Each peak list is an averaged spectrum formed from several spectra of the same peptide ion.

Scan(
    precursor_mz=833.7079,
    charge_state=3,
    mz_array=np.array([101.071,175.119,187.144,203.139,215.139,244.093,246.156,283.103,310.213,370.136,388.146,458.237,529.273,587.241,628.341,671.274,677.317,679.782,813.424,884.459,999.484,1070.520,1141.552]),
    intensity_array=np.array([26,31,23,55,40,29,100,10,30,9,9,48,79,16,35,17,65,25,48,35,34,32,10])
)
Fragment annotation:
y1 175.119
y2 246.156
y4 458.237
y5 529.273
y6 628.341
y8 813.424
y9 884.459
y10 999.484
y11 1070.520
y12 1141.552
internal DAG 244.093
immonium Q 101.071
Hits: {"AADSGAQSNN(deam)GQANAAADAGQVAPDAR": "70%", "AADSGAQSN(deam)NGQANAAADAGQVAPDAR": "15%"}
The fragments leave the site open.

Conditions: Sample source (organism): Escherichia coli. Tandem mass spectra were obtained by HCD.